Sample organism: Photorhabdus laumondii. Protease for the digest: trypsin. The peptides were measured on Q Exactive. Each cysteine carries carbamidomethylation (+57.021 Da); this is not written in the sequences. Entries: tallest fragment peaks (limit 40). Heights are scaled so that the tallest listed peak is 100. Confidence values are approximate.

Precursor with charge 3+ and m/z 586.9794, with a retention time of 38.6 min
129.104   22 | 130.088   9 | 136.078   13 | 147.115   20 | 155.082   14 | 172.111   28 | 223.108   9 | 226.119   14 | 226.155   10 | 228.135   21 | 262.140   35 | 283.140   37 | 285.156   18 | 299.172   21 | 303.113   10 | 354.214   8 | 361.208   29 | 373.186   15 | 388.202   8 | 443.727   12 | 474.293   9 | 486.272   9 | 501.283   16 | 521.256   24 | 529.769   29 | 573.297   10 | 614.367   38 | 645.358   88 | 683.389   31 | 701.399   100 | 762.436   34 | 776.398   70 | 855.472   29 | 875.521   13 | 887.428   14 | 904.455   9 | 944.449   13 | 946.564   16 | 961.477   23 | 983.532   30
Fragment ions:
y1-H2O 129.104
y1-NH3 130.088
y1 147.115
internal-PG 155.082
internal-PQ 226.119
b2 226.155
internal-NI 228.135
y2 262.140
internal-PGQ 283.140
internal-GNI 285.156
b5-NH3²⁺ 299.172
internal-MGN 303.113
b3 354.214
y3 361.208
internal-PQF 373.186
y8-H2O²⁺ 443.727
y4 474.293
internal-PQFI 486.272
b4 501.283
y10-NH3²⁺ 521.256
y10²⁺ 529.769
internal-PQFIS 573.297
b5 614.367
y6 645.358
b6-H2O 683.389
b6 701.399
y7 776.398
b8 855.472
y8-NH3 887.428
y8 904.455
y9-NH3 944.449
y9 961.477
b9 983.532
Call: KPQFISPGQMGNIVDK, probability 0.99
Elemental formula: C78H127N21O23S | Theoretical neutral mass: 1757.9134 Da | Precursor mass error: +1.7 ppm | Share of listed intensity explained: 87% | Bond coverage: 13 of 15 | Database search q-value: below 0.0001 | Protein match: 2-dehydro-3-deoxyphosphooctonate aldolase (kdsA, Q7N583) | Position in protein: 139-154 | Organism: Photorhabdus laumondii | Order taken from the database: K1-P2, G11-N12